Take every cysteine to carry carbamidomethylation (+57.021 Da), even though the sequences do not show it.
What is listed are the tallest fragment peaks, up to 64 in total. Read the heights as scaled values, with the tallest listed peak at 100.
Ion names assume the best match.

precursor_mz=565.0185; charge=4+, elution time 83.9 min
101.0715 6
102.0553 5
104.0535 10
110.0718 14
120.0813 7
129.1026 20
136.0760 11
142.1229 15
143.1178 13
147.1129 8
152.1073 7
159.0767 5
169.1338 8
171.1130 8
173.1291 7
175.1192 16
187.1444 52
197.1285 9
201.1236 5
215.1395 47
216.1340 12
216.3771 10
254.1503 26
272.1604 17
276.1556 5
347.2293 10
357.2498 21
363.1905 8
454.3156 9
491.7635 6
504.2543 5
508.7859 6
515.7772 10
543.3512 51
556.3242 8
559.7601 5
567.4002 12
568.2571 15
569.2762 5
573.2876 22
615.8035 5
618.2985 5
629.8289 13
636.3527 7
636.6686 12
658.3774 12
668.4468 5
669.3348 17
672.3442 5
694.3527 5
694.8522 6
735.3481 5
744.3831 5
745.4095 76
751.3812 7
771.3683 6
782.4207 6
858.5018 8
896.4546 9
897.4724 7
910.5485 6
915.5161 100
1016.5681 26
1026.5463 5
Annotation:
- y1 +R, 175.12
- y8 2+, 515.78
- y9 2+ +D, 573.29
- y10 2+ +I, 629.83
- y11 2+ +E, 694.35
- y12 2+ +N, 751.38
- b5, 568.26
- y13-NH3 2+, 771.37
- imm Q, 101.07
- imm E, 102.06
- imm M, 104.05
- imm H, 110.07
- y11 2+ isotope, 694.85
Possible peptides: {"HMALDMGNEIDTQNRQIDR": "fairly confident, 90%"}
Mods: none
Calculated mass: 2256.0375 Da
Error: +3.3 ppm
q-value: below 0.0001
Organism: Homo sapiens
Residues whose order the peaks leave open: H1-D5, M6-G7, T12-D18
Probable co-eluting peptide: LTGISDPVTVK (2+), giving y1 147.11, b2 215.14, b3 272.16, y3 347.23, y5 543.35, y6 658.38, y7 745.41, y8 858.50, y9 915.52, y10 1016.57

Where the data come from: Species of origin: Homo sapiens. Conditions of this sample: material: brain tissue; clinical group: idiopathic Parkinson's disease. Proteolysis: trypsin. MS/MS on Q Exactive HF, fragmentation by HCD.